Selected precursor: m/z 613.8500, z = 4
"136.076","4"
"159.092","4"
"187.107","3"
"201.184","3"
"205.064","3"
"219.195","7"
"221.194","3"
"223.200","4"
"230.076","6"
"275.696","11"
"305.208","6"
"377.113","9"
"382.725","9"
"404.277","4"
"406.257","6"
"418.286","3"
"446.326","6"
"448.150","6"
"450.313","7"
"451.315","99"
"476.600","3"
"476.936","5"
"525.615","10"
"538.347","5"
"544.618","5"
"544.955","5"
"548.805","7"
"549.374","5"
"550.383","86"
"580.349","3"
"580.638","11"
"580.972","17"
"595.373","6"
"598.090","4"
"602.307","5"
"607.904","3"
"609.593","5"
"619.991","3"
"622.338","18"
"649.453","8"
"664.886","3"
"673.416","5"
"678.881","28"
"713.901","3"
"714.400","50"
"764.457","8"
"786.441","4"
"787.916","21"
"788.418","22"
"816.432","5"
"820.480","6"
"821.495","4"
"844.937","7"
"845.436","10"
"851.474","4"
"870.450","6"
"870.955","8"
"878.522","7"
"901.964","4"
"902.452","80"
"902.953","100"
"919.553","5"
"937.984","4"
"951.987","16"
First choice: (itraq8)-VQQAVHEFLAM(ox)GGDVVK(itraq8)
Est. probability: 0.90
Precursor error: +12.4 ppm
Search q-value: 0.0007
Taxon: Phaeodactylum tricornutum
Precursor neutral mass: 2451.371 Da
Residues the ladder does not order: Q2-E7
Explained peaks: y1 at 451.315, y2 at 550.383, y2^2+ at 275.696, y3 at 649.453, y5 at 821.495, y6 at 878.522, b1 at 404.277, b7^2+ at 548.805, b8^2+ at 622.338, b9^2+ at 678.881, b10^2+ at 714.400, b11^2+ at 787.916, b12^2+ at 816.432, b13^2+ at 844.937, b14^2+ at 902.452, b15^2+ at 951.987, int(M(ox)G) at 205.064, int(GGD) at 230.076, int(M(ox)GGD) at 377.113, b11^2+ isotope at 788.418, b13^2+ isotope at 845.436, b14^2+ isotope at 902.953

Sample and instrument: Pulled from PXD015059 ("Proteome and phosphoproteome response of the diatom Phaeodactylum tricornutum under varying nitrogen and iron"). Source organism: Phaeodactylum tricornutum. Experimental condition: material: cells. Proteolytic enzyme: trypsin. Acquired on LTQ Orbitrap Velos.